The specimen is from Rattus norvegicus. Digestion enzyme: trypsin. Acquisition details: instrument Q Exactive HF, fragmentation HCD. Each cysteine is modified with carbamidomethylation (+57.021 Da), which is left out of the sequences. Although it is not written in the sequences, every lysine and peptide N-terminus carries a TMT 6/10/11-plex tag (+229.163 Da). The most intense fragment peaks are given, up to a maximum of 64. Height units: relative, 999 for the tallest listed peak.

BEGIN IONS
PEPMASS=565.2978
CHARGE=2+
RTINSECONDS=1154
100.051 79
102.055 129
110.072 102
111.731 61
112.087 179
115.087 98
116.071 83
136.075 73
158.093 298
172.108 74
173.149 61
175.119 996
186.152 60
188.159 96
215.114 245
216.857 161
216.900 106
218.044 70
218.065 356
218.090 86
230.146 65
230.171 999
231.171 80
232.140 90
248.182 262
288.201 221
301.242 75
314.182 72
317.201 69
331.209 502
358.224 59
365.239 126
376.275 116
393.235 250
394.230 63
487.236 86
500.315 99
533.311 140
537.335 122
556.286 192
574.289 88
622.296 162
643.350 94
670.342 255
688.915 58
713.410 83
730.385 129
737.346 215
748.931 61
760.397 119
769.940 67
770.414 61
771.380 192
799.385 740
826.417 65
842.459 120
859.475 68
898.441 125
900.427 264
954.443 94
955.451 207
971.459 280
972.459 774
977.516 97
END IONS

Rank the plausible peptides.
* YYNEVGR [95%]

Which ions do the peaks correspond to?
175.119 y1; 232.140 y2; 331.209 y3; 574.289 y5; 737.346 y6; 393.235 b1; 670.342 b3; 799.385 b4; 898.441 b5; 158.093 y1-NH3; 215.114 y2-NH3; 314.182 y3-NH3; 365.239 a1; 556.286 p-H2O++; 102.055 imm. E; 112.087 imm. R-NH3; 136.075 imm. Y; 230.171 cleaved tag

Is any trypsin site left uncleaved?
Zero missed sites.

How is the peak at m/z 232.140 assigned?
Peak at m/z 232.140, assigned y2: the last 2 residues (GR), charge 1+.

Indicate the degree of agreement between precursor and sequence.
m/z calculated: 565.2956. Resulting error: +3.9 ppm.